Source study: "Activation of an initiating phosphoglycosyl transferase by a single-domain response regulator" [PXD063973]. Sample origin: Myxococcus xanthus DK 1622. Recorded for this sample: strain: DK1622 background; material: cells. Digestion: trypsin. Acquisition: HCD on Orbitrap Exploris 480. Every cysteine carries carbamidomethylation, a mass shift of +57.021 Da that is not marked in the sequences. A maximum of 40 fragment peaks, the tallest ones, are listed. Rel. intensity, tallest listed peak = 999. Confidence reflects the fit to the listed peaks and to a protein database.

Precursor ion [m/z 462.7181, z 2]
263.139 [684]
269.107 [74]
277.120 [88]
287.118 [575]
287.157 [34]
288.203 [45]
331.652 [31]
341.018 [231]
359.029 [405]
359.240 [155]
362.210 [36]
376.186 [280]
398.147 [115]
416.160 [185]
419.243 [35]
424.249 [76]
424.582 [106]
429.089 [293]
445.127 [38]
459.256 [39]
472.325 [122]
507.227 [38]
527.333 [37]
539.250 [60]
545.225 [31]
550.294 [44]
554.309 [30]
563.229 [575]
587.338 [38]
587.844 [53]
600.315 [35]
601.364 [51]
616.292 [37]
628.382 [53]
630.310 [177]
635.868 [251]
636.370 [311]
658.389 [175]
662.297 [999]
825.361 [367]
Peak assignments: 662.297 = y5+ | 263.139 = b2+ | 287.118 = y2+ | 563.229 = y4+ | 825.361 = y6+ | 376.186 = internal VFE | 416.160 = y3+ | 398.147 = y3-H2O+ | 277.120 = internal FE | 269.107 = y2-H2O+ | 539.250 = internal YVFE | 507.227 = internal VFEM | 362.210 = b3+ | 331.652 = y5++
Sequence: VYVFEMH (99%)
Elemental formula: C44H61N9O11S
Monoisotopic mass: 923.4211 Da
Bonds covered: 5 of 6
Protein's organism: Myxococcus xanthus
Neutral mass: 923.422 Da
Peptide ends: one end was not made by the enzyme